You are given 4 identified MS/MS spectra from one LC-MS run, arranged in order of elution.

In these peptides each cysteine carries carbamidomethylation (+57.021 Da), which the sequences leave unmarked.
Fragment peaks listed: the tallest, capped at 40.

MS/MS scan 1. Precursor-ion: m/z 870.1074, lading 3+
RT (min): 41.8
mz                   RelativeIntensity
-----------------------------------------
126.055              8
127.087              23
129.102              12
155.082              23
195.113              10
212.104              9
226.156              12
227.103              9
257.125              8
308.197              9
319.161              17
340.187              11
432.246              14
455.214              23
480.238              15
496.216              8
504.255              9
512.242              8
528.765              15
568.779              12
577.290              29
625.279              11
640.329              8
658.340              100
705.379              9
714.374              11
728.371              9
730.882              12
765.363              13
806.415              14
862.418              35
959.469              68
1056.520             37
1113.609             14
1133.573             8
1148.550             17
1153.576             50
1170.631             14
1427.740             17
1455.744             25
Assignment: GPMGPGPGQSGPKPPIPPPPPHQQQQ, 90%
Intensity explained: 60%
Labelled peaks: a2 (127.087) | b2 (155.082) | int. PP (195.113) | int. GPG (212.104) | int. PK (226.156) | y2-H2O (257.125) | int. PPI (308.197) | y8++ (480.238) | y9++ (528.765) | y10-NH3++ (568.779) | y10++ (577.290) | b16++ (728.371) | y13++ (730.882) | y6 (765.363) | y7 (862.418) | y8 (959.469) | y9 (1056.520) | y22++ (1133.573) | b13 (1148.550) | y10 (1153.576) | a16 (1427.740) | b16 (1455.744)

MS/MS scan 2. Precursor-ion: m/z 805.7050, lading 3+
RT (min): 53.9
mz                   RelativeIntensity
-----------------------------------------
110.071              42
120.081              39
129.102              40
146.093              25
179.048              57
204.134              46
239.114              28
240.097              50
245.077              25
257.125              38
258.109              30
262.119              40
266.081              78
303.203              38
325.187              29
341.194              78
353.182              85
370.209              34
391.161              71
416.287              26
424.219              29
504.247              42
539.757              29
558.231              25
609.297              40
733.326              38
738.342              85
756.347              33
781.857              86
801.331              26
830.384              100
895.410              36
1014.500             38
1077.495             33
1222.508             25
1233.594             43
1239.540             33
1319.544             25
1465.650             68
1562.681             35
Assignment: QQIAADEPPPEGCNSFFSVHGK, 90%
Intensity explained: 59%
Labelled peaks: imm. H (110.071) | imm. F (120.081) | y1-H2O (129.102) | y2 (204.134) | b2-H2O (239.114) | b2-NH3 (240.097) | int. DE (245.077) | b2 (257.125) | int. AAD (258.109) | y3 (341.194) | b3-NH3 (353.182) | b3 (370.209) | b4-NH3 (424.219) | b6-H2O (609.297) | y13++ (733.326) | b7-H2O (738.342) | b7 (756.347) | y14++ (781.857) | y15++ (830.384) | y11 (1239.540) | y13 (1465.650)

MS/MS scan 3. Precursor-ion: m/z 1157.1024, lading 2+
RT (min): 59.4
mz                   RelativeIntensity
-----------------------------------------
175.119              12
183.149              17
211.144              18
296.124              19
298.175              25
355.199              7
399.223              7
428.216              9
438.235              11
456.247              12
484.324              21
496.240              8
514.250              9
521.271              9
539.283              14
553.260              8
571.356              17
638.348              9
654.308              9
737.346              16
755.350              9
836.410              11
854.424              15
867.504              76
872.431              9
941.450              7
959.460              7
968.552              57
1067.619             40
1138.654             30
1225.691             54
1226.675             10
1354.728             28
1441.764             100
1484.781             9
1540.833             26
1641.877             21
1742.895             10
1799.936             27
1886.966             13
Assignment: N[Deamidated]TPLSGTTVSESAVTPAQSPVLR, 99%
Intensity explained: 87%
Labelled peaks: y1 (175.119) | int. PL-CO (183.149) | int. PL (211.144) | b3-H2O (296.124) | int. PLS (298.175) | int. PLSG (355.199) | int. TPLS (399.223) | int. PLSGT (456.247) | y4 (484.324) | b5-H2O (496.240) | b5 (514.250) | b6-H2O (553.260) | y5 (571.356) | b7-H2O (654.308) | b8-H2O (755.350) | b9-H2O (854.424) | y8 (867.504) | b9 (872.431) | b10-H2O (941.450) | b10 (959.460) | y9 (968.552) | y10 (1067.619) | y11 (1138.654) | y12 (1225.691) | y13 (1354.728) | y14 (1441.764) | y15 (1540.833) | y16 (1641.877) | y18 (1799.936) | y19 (1886.966)

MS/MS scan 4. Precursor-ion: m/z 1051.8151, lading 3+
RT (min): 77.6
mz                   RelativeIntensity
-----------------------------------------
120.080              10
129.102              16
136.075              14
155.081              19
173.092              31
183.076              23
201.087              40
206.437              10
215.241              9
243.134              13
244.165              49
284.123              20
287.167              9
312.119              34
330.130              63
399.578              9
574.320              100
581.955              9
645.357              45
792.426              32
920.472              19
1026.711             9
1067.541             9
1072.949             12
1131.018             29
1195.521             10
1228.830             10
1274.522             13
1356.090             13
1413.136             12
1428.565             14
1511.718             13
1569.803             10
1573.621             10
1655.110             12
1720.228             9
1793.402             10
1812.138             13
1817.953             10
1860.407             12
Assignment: Q[Deamidated]AELGDYDPEEHGSIDLSEFQFAPTQTK, 85%
Intensity explained: 63%
Labelled peaks: imm. F (120.080) | y1-H2O (129.102) | imm. Y (136.075) | a2 (173.092) | b2-H2O (183.076) | b2 (201.087) | int. EL (243.134) | b3-H2O (312.119) | b3 (330.130) | y5 (574.320) | y6 (645.357) | y7 (792.426) | y8 (920.472) | y9 (1067.541) | y20++ (1131.018) | y24++ (1356.090) | y13 (1511.718)

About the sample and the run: Sampled organism(s): Homo sapiens. Sample details: clinical group: histologically normal; time: adult; material: retina; extract: basic reversed-phase peptide fractionation; method: basic reversed-phase fractionation, LTQ Orbitrap Elite; fraction: 07. Peptides were fragmented with HCD.